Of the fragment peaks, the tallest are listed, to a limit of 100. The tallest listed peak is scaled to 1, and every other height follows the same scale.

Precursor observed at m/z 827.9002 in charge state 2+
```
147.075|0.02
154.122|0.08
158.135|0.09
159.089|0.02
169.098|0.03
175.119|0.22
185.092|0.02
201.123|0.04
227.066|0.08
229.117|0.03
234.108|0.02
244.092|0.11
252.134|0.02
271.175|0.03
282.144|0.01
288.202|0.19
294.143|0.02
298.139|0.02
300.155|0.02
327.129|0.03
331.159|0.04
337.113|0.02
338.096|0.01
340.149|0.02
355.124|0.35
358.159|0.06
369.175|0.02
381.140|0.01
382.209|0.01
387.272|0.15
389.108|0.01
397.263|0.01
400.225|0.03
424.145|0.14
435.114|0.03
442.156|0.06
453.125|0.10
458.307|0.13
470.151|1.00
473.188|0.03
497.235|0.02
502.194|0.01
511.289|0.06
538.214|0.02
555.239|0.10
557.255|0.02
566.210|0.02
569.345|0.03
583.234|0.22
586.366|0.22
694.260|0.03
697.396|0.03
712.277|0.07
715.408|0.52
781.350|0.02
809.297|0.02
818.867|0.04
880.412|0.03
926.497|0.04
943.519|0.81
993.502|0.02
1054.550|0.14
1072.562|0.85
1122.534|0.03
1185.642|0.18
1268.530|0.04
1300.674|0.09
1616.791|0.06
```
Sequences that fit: {"(-17.03)-QDQDLEDIEQAVIR": 0.99}
Modified residues: cyclisation to pyroglutamate on the N-terminus | Molecular formula: C69H111N19O28 | Calculated monoisotopic mass: 1653.7846 Da | Precursor mass error: +0.8 ppm | Cleavages seen: 11 of 13 | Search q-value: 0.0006 | Taxon: Chlamydomonas reinhardtii
Peak labels: 470.151 b4 | 1072.562 y9 | 943.519 y8 | 715.408 y6 | 355.124 b3 | 586.366 y5 | 583.234 b5 | 175.119 y1 | 288.202 y2 | 1185.642 y10 | 387.272 y3 | 1054.550 y9-H2O | 458.307 y4 | 244.092 internal-DQ | 555.239 a5 | 453.125 b4-NH3 | 1300.674 y11 | 227.066 b2 | 712.277 b6 | 358.159 internal-DLE | 442.156 a4 | 926.497 y8-NH3 | 201.123 internal-DL-CO | 1268.530 b11 | 697.396 y6-H2O | 229.117 internal-DL | 327.129 a3 | 271.175 y2-NH3 | 569.345 y5-NH3 | 473.188 internal-DLED | 694.260 b6-H2O | 337.113 b3-H2O | 340.149 internal-DLE-H2O | 566.210 b5-NH3 | 809.297 b7-H2O | 338.096 b3-NH3

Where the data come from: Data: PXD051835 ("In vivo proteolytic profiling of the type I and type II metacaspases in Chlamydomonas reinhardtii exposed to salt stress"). Taxon: Chlamydomonas reinhardtii. The study maps in vivo protease substrates of the two metacaspases (type I and type II) of the green alga Chlamydomonas reinhardtii under standard conditions and salt stress. Wild type and each metacaspase mutant were differentially labelled at protein N-termini, mixed 1:1, and N-terminal peptides enriched, giving four mixed samples (two mutants by two conditions). Peptides were generated by digestion with trypsin. The instrument in this experiment was Q Exactive HF.